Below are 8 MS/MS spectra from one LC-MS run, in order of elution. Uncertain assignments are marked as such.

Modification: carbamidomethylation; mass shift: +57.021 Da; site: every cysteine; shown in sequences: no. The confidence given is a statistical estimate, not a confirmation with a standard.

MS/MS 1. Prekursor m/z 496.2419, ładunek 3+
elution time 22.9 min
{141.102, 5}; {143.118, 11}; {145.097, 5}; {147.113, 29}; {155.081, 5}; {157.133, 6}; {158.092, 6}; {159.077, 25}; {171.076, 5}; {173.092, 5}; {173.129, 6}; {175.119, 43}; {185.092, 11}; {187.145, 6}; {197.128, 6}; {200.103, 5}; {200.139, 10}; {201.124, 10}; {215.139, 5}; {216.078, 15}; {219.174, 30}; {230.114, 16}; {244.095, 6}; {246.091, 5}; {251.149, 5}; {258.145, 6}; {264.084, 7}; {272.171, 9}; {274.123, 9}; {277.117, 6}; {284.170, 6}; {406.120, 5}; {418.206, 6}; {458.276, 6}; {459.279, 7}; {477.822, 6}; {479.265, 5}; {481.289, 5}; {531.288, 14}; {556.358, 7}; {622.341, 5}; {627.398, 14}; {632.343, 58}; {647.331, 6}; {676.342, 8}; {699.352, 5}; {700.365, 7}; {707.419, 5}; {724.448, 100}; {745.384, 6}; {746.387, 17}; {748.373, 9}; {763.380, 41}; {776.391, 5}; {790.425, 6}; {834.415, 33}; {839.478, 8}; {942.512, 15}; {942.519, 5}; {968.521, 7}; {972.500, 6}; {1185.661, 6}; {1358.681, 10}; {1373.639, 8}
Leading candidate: ICMNEDPAK(fo)RPK
Confidence: high, 90%
Interpreted peaks:
{141.102, 5} (none); {143.118, 11} (none); {145.097, 5} (none); {147.113, 29} (y1); {155.081, 5} (none); {157.133, 6} (none); {158.092, 6} (none); {159.077, 25} (none); {171.076, 5} (none); {173.092, 5} (none); {173.129, 6} (none); {175.119, 43} (none); {185.092, 11} (none); {187.145, 6} (none); {197.128, 6} (none); {200.103, 5} (none); {200.139, 10} (none); {201.124, 10} (none); {215.139, 5} (none); {216.078, 15} (none); {219.174, 30} (none); {230.114, 16} (none); {244.095, 6} (none); {246.091, 5} (none); {251.149, 5} (none); {258.145, 6} (none); {264.084, 7} (none); {272.171, 9} (none); {274.123, 9} (b2); {277.117, 6} (none); {284.170, 6} (none); {406.120, 5} (internal-CMN); {418.206, 6} (none); {458.276, 6} (none); {459.279, 7} (none); {477.822, 6} (none); {479.265, 5} (none); {481.289, 5} (internal-PAK(fo)R); {531.288, 14} (none); {556.358, 7} (y4); {622.341, 5} (none); {627.398, 14} (y5); {632.343, 58} (none); {647.331, 6} (none); {676.342, 8} (none); {699.352, 5} (none); {700.365, 7} (none); {707.419, 5} (y6-NH3); {724.448, 100} (y6); {745.384, 6} (none); {746.387, 17} (none); {748.373, 9} (none); {763.380, 41} (none); {776.391, 5} (none); {790.425, 6} (none); {834.415, 33} (none); {839.478, 8} (y7); {942.512, 15} (none); {942.519, 5} (none); {968.521, 7} (y8); {972.500, 6} (none); {1185.661, 6} (none); {1358.681, 10} (none); {1373.639, 8} (y11)

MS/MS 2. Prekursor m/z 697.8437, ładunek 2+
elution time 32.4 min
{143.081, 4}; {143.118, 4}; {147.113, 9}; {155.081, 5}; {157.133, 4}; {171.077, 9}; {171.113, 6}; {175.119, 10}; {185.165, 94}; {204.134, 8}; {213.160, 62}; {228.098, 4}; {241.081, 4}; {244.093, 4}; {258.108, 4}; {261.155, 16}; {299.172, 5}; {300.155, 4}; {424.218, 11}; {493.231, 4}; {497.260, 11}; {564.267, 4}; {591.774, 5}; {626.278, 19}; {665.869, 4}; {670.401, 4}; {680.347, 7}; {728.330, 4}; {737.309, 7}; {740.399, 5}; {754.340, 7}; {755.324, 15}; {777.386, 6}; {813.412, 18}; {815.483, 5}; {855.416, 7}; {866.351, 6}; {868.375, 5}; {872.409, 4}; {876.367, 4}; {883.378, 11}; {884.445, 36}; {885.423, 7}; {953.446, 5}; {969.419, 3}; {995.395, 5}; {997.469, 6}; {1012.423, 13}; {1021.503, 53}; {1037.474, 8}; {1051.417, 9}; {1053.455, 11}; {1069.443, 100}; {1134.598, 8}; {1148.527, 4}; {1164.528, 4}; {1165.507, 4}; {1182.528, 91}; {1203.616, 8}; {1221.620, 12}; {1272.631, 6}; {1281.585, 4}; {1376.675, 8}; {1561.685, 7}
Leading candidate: IVLGQEQ(deam)DSYGGK
Confidence: low, 50%
Lower-ranked matches: IVLGQ(deam)EQDSYGGK - low, 50%
Same sequence; the site is what is uncertain.
Interpreted peaks, assuming the first:
{143.081, 4} (none); {143.118, 4} (internal-LG-CO); {147.113, 9} (y1); {155.081, 5} (none); {157.133, 4} (none); {171.077, 9} (none); {171.113, 6} (internal-LG); {175.119, 10} (none); {185.165, 94} (a2); {204.134, 8} (y2); {213.160, 62} (b2); {228.098, 4} (none); {241.081, 4} (none); {244.093, 4} (none); {258.108, 4} (internal-QE); {261.155, 16} (y3); {299.172, 5} (internal-LGQ); {300.155, 4} (none); {424.218, 11} (y4); {493.231, 4} (none); {497.260, 11} (none); {564.267, 4} (none); {591.774, 5} (y11^2+); {626.278, 19} (y6); {665.869, 4} (none); {670.401, 4} (none); {680.347, 7} (none); {728.330, 4} (none); {737.309, 7} (y7-H2O); {740.399, 5} (none); {754.340, 7} (none); {755.324, 15} (y7); {777.386, 6} (none); {813.412, 18} (none); {815.483, 5} (none); {855.416, 7} (none); {866.351, 6} (y8-H2O); {868.375, 5} (none); {872.409, 4} (none); {876.367, 4} (none); {883.378, 11} (none); {884.445, 36} (b8); {885.423, 7} (none); {953.446, 5} (none); {969.419, 3} (none); {995.395, 5} (y9-NH3); {997.469, 6} (none); {1012.423, 13} (y9); {1021.503, 53} (none); {1037.474, 8} (none); {1051.417, 9} (none); {1053.455, 11} (none); {1069.443, 100} (y10); {1134.598, 8} (none); {1148.527, 4} (none); {1164.528, 4} (y11-H2O); {1165.507, 4} (y11-NH3); {1182.528, 91} (y11); {1203.616, 8} (none); {1221.620, 12} (none); {1272.631, 6} (none); {1281.585, 4} (y12); {1376.675, 8} (none); {1561.685, 7} (none)

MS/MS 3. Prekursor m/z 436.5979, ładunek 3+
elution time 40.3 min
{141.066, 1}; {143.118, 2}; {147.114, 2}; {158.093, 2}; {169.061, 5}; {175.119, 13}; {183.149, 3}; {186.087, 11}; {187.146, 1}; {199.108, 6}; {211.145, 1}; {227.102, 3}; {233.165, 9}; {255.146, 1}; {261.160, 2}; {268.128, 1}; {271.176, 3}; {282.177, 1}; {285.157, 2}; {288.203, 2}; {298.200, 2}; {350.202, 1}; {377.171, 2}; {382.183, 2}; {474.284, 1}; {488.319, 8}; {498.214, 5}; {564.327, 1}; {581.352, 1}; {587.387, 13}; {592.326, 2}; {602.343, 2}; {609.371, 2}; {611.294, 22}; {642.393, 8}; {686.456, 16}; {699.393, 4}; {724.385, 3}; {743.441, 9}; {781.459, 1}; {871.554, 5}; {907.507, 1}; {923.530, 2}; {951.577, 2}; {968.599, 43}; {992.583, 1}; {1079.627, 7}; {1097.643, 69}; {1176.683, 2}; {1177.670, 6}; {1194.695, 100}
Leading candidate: LPEGIRPGTVLR
Confidence: very high, 99%
Interpreted peaks:
{141.066, 1} (none); {143.118, 2} (none); {147.114, 2} (none); {158.093, 2} (y1-NH3); {169.061, 5} (none); {175.119, 13} (y1); {183.149, 3} (a2); {186.087, 11} (none); {187.146, 1} (none); {199.108, 6} (internal-PE-CO); {211.145, 1} (b2); {227.102, 3} (internal-PE); {233.165, 9} (none); {255.146, 1} (none); {261.160, 2} (none); {268.128, 1} (none); {271.176, 3} (y2-NH3); {282.177, 1} (none); {285.157, 2} (none); {288.203, 2} (y2); {298.200, 2} (none); {350.202, 1} (none); {377.171, 2} (none); {382.183, 2} (none); {474.284, 1} (none); {488.319, 8} (y4); {498.214, 5} (none); {564.327, 1} (none); {581.352, 1} (none); {587.387, 13} (none); {592.326, 2} (none); {602.343, 2} (none); {609.371, 2} (none); {611.294, 22} (none); {642.393, 8} (y6); {686.456, 16} (none); {699.393, 4} (none); {724.385, 3} (none); {743.441, 9} (none); {781.459, 1} (none); {871.554, 5} (none); {907.507, 1} (none); {923.530, 2} (none); {951.577, 2} (y9-NH3); {968.599, 43} (y9); {992.583, 1} (none); {1079.627, 7} (y10-H2O); {1097.643, 69} (y10); {1176.683, 2} (y11-H2O); {1177.670, 6} (y11-NH3); {1194.695, 100} (y11)

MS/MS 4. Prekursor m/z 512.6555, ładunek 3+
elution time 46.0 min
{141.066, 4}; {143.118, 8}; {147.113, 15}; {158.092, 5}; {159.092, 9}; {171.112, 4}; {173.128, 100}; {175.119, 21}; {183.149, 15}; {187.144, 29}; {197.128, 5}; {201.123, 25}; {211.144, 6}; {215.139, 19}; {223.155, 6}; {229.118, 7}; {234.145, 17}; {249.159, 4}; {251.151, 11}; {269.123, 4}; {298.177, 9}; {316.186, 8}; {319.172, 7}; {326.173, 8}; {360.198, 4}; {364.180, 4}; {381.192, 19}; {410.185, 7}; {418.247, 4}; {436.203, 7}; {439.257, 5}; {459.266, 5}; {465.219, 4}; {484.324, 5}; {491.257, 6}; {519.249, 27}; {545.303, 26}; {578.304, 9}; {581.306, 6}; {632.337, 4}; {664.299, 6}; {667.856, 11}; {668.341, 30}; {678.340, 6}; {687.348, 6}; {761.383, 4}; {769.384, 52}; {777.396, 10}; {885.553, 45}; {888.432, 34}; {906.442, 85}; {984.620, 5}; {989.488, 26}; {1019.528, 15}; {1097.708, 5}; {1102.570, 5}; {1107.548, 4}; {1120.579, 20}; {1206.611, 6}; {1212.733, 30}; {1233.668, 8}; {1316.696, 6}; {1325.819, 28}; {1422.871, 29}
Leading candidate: IPLDLVPK(me)TEIKR
Confidence: low, 40%
Lower-ranked matches: IPLDLVPKTEIK(me)R - low, 40%; IPLDLVPKTE(me)IKR - very low, 5%; another sequence or form - very low, 15%
Same sequence; the site is what is uncertain.
Interpreted peaks, assuming the first:
{141.066, 4} (none); {143.118, 8} (none); {147.113, 15} (none); {158.092, 5} (y1-NH3); {159.092, 9} (none); {171.112, 4} (none); {173.128, 100} (none); {175.119, 21} (y1); {183.149, 15} (a2); {187.144, 29} (none); {197.128, 5} (none); {201.123, 25} (none); {211.144, 6} (b2); {215.139, 19} (none); {223.155, 6} (none); {229.118, 7} (none); {234.145, 17} (none); {249.159, 4} (none); {251.151, 11} (none); {269.123, 4} (none); {298.177, 9} (none); {316.186, 8} (none); {319.172, 7} (none); {326.173, 8} (internal-PLD); {360.198, 4} (none); {364.180, 4} (none); {381.192, 19} (none); {410.185, 7} (none); {418.247, 4} (none); {436.203, 7} (none); {439.257, 5} (b4); {459.266, 5} (none); {465.219, 4} (none); {484.324, 5} (none); {491.257, 6} (none); {519.249, 27} (none); {545.303, 26} (none); {578.304, 9} (none); {581.306, 6} (none); {632.337, 4} (none); {664.299, 6} (none); {667.856, 11} (none); {668.341, 30} (none); {678.340, 6} (none); {687.348, 6} (none); {761.383, 4} (none); {769.384, 52} (none); {777.396, 10} (none); {885.553, 45} (y7); {888.432, 34} (none); {906.442, 85} (none); {984.620, 5} (y8); {989.488, 26} (none); {1019.528, 15} (none); {1097.708, 5} (y9); {1102.570, 5} (none); {1107.548, 4} (none); {1120.579, 20} (none); {1206.611, 6} (none); {1212.733, 30} (y10); {1233.668, 8} (none); {1316.696, 6} (none); {1325.819, 28} (y11); {1422.871, 29} (y12)

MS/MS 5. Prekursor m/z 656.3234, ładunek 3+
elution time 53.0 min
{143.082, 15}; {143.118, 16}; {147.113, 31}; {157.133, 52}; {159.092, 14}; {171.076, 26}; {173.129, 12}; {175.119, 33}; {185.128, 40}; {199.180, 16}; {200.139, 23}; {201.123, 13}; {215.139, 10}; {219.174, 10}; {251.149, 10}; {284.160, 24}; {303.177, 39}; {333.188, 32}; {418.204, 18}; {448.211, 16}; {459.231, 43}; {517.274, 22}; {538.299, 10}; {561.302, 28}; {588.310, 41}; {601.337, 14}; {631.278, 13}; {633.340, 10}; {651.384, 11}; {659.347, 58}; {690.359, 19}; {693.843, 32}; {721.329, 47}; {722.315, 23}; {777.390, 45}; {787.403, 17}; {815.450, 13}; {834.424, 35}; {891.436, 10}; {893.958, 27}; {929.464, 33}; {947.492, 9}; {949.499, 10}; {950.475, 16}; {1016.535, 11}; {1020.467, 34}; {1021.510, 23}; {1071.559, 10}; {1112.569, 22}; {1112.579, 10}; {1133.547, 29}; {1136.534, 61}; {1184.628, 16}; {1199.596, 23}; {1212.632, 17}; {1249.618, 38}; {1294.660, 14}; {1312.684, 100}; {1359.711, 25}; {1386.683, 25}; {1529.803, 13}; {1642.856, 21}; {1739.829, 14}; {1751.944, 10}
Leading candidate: NLNEK(me)DYELLCLDGTR
Confidence: moderate, 70%
Lower-ranked matches: NLNE(me)KDYELLCLDGTR - very low, 10%; NLNEKD(me)YELLCLDGTR - very low, 5%; another sequence or form - very low, 15%
Same sequence; the site is what is uncertain.
Interpreted peaks, assuming the first:
{143.082, 15} (none); {143.118, 16} (none); {147.113, 31} (none); {157.133, 52} (none); {159.092, 14} (none); {171.076, 26} (none); {173.129, 12} (none); {175.119, 33} (y1); {185.128, 40} (none); {199.180, 16} (none); {200.139, 23} (a2); {201.123, 13} (none); {215.139, 10} (none); {219.174, 10} (none); {251.149, 10} (none); {284.160, 24} (none); {303.177, 39} (none); {333.188, 32} (y3); {418.204, 18} (none); {448.211, 16} (y4); {459.231, 43} (none); {517.274, 22} (none); {538.299, 10} (none); {561.302, 28} (y5); {588.310, 41} (none); {601.337, 14} (none); {631.278, 13} (none); {633.340, 10} (none); {651.384, 11} (none); {659.347, 58} (none); {690.359, 19} (none); {693.843, 32} (none); {721.329, 47} (y6); {722.315, 23} (none); {777.390, 45} (none); {787.403, 17} (none); {815.450, 13} (none); {834.424, 35} (y7); {891.436, 10} (b7); {893.958, 27} (none); {929.464, 33} (none); {947.492, 9} (y8); {949.499, 10} (none); {950.475, 16} (none); {1016.535, 11} (none); {1020.467, 34} (b8); {1021.510, 23} (none); {1071.559, 10} (none); {1112.569, 22} (none); {1112.579, 10} (none); {1133.547, 29} (b9); {1136.534, 61} (none); {1184.628, 16} (none); {1199.596, 23} (none); {1212.632, 17} (none); {1249.618, 38} (none); {1294.660, 14} (none); {1312.684, 100} (none); {1359.711, 25} (none); {1386.683, 25} (none); {1529.803, 13} (none); {1642.856, 21} (none); {1739.829, 14} (y14); {1751.944, 10} (none)

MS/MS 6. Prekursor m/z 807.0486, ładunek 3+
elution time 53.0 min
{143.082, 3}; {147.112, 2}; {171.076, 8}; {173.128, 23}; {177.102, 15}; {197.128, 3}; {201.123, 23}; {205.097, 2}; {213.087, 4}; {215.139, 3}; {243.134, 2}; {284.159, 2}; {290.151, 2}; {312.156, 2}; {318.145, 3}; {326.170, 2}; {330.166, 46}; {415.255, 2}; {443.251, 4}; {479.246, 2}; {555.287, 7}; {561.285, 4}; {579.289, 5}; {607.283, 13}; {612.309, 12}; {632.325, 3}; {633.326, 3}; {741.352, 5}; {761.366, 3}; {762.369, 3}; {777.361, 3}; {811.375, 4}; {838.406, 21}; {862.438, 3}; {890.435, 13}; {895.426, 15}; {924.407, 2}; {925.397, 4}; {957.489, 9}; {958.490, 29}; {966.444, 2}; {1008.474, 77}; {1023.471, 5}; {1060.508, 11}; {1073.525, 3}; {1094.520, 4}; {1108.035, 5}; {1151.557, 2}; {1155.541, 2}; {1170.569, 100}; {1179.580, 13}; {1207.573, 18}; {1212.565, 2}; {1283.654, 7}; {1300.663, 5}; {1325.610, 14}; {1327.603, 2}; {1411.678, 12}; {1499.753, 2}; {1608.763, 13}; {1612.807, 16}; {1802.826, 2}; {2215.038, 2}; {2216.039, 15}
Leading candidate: GFP(ox)GLEGHP(ox)GLP(ox)GFP(ox)GPEGP(ox)P(ox)GPR
Confidence: very low, 35%
Lower-ranked matches: GFP(ox)GLEGHP(ox)GLP(ox)GFP(ox)GPEGPP(ox)GP(ox)R - very low, 35%; another sequence or form - very low, 30%
Same sequence; the site is what is uncertain.
Interpreted peaks, assuming the first:
{143.082, 3} (none); {147.112, 2} (none); {171.076, 8} (none); {173.128, 23} (none); {177.102, 15} (a2); {197.128, 3} (none); {201.123, 23} (none); {205.097, 2} (b2); {213.087, 4} (none); {215.139, 3} (none); {243.134, 2} (none); {284.159, 2} (internal-P(ox)GL); {290.151, 2} (a3); {312.156, 2} (none); {318.145, 3} (b3); {326.170, 2} (none); {330.166, 46} (none); {415.255, 2} (none); {443.251, 4} (none); {479.246, 2} (none); {555.287, 7} (y5); {561.285, 4} (none); {579.289, 5} (none); {607.283, 13} (internal-P(ox)GLEGH); {612.309, 12} (y6); {632.325, 3} (none); {633.326, 3} (none); {741.352, 5} (y7); {761.366, 3} (none); {762.369, 3} (none); {777.361, 3} (none); {811.375, 4} (b8); {838.406, 21} (y8); {862.438, 3} (none); {890.435, 13} (none); {895.426, 15} (y9); {924.407, 2} (none); {925.397, 4} (none); {957.489, 9} (none); {958.490, 29} (none); {966.444, 2} (y19^2+); {1008.474, 77} (y10); {1023.471, 5} (none); {1060.508, 11} (none); {1073.525, 3} (none); {1094.520, 4} (b11); {1108.035, 5} (none); {1151.557, 2} (none); {1155.541, 2} (y11); {1170.569, 100} (none); {1179.580, 13} (a12); {1207.573, 18} (b12); {1212.565, 2} (y12); {1283.654, 7} (none); {1300.663, 5} (none); {1325.610, 14} (y13); {1327.603, 2} (none); {1411.678, 12} (none); {1499.753, 2} (none); {1608.763, 13} (y16); {1612.807, 16} (none); {1802.826, 2} (none); {2215.038, 2} (y22); {2216.039, 15} (none)

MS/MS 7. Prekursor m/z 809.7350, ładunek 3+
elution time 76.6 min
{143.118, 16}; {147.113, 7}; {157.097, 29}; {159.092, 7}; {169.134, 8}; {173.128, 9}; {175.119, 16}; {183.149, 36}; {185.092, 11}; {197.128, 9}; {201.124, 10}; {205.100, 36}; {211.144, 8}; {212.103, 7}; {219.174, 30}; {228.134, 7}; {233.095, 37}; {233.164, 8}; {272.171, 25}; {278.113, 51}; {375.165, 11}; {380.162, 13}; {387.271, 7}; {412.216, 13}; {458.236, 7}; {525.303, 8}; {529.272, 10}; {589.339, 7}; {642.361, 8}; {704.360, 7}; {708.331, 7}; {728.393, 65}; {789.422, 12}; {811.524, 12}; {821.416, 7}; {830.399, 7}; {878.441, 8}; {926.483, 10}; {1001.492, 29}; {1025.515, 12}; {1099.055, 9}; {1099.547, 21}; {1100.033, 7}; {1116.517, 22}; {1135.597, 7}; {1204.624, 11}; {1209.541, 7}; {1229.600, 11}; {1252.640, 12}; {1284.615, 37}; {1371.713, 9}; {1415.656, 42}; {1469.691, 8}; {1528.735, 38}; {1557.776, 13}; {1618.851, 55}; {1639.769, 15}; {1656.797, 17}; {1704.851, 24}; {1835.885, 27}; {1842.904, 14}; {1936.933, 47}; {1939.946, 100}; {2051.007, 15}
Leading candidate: YNPIPSVQLMGN(-nh3)GFHFLAGEPR
Confidence: moderate, 70%
Lower-ranked matches: another sequence or form - very low, 30%
Interpreted peaks:
{143.118, 16} (none); {147.113, 7} (none); {157.097, 29} (none); {159.092, 7} (none); {169.134, 8} (none); {173.128, 9} (none); {175.119, 16} (y1); {183.149, 36} (none); {185.092, 11} (none); {197.128, 9} (none); {201.124, 10} (none); {205.100, 36} (none); {211.144, 8} (none); {212.103, 7} (none); {219.174, 30} (none); {228.134, 7} (none); {233.095, 37} (none); {233.164, 8} (none); {272.171, 25} (y2); {278.113, 51} (b2); {375.165, 11} (b3); {380.162, 13} (none); {387.271, 7} (none); {412.216, 13} (internal-PSVQ); {458.236, 7} (y4); {525.303, 8} (internal-PSVQL); {529.272, 10} (y5); {589.339, 7} (none); {642.361, 8} (y6); {704.360, 7} (none); {708.331, 7} (y13^2+); {728.393, 65} (none); {789.422, 12} (y7); {811.524, 12} (none); {821.416, 7} (none); {830.399, 7} (none); {878.441, 8} (y16^2+); {926.483, 10} (y8); {1001.492, 29} (none); {1025.515, 12} (none); {1099.055, 9} (none); {1099.547, 21} (none); {1100.033, 7} (none); {1116.517, 22} (none); {1135.597, 7} (none); {1204.624, 11} (none); {1209.541, 7} (none); {1229.600, 11} (none); {1252.640, 12} (none); {1284.615, 37} (y12); {1371.713, 9} (none); {1415.656, 42} (y13); {1469.691, 8} (none); {1528.735, 38} (y14); {1557.776, 13} (none); {1618.851, 55} (none); {1639.769, 15} (y15-NH3); {1656.797, 17} (y15); {1704.851, 24} (none); {1835.885, 27} (none); {1842.904, 14} (y17); {1936.933, 47} (none); {1939.946, 100} (y18); {2051.007, 15} (none)

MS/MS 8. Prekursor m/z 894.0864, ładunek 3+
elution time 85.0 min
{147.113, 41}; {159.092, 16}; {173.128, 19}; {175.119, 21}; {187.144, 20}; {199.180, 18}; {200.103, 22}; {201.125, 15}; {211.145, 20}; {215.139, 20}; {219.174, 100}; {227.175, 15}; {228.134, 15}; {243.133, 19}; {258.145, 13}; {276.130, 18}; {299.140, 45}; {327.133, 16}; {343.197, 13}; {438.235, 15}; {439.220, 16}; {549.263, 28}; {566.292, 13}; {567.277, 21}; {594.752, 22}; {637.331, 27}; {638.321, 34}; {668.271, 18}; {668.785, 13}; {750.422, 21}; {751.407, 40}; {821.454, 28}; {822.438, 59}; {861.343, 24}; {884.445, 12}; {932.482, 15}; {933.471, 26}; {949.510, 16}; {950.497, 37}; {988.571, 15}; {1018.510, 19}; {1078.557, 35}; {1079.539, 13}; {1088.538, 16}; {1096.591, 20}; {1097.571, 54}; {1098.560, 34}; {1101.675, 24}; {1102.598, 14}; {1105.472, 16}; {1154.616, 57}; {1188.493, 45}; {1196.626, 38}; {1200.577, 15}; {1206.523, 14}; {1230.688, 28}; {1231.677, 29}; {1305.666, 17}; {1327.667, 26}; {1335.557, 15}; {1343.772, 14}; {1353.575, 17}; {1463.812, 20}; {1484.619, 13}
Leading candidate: YYGGGYGSTQATFMVFQALAQYQ(deam)K
Confidence: low, 45%
Lower-ranked matches: YYGGGYGSTQATFMVFQALAQ(deam)YQK - low, 45%
Same sequence; the site is what is uncertain.
Interpreted peaks, assuming the first:
{147.113, 41} (y1); {159.092, 16} (none); {173.128, 19} (none); {175.119, 21} (none); {187.144, 20} (none); {199.180, 18} (none); {200.103, 22} (none); {201.125, 15} (none); {211.145, 20} (none); {215.139, 20} (none); {219.174, 100} (none); {227.175, 15} (none); {228.134, 15} (none); {243.133, 19} (none); {258.145, 13} (y2-H2O); {276.130, 18} (none); {299.140, 45} (a2); {327.133, 16} (b2); {343.197, 13} (none); {438.235, 15} (none); {439.220, 16} (y3); {549.263, 28} (none); {566.292, 13} (none); {567.277, 21} (y4); {594.752, 22} (none); {637.331, 27} (none); {638.321, 34} (y5); {668.271, 18} (none); {668.785, 13} (none); {750.422, 21} (none); {751.407, 40} (y6); {821.454, 28} (none); {822.438, 59} (y7); {861.343, 24} (none); {884.445, 12} (none); {932.482, 15} (none); {933.471, 26} (y8-NH3); {949.510, 16} (none); {950.497, 37} (y8); {988.571, 15} (none); {1018.510, 19} (none); {1078.557, 35} (none); {1079.539, 13} (none); {1088.538, 16} (none); {1096.591, 20} (none); {1097.571, 54} (y9); {1098.560, 34} (none); {1101.675, 24} (none); {1102.598, 14} (none); {1105.472, 16} (b11); {1154.616, 57} (none); {1188.493, 45} (b12-H2O); {1196.626, 38} (y10); {1200.577, 15} (none); {1206.523, 14} (b12); {1230.688, 28} (none); {1231.677, 29} (none); {1305.666, 17} (none); {1327.667, 26} (y11); {1335.557, 15} (b13-H2O); {1343.772, 14} (none); {1353.575, 17} (b13); {1463.812, 20} (none); {1484.619, 13} (b14)

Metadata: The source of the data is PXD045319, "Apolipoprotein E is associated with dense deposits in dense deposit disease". Species sampled: Homo sapiens. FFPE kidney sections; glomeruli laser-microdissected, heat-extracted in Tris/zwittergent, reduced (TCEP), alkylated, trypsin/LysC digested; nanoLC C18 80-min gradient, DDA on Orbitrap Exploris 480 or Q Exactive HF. Experimental condition: material: laser-microdissected glomeruli (FFPE kidney biopsy); clinical group: dense deposit disease. The protein sample was treated with trypsin for digestion.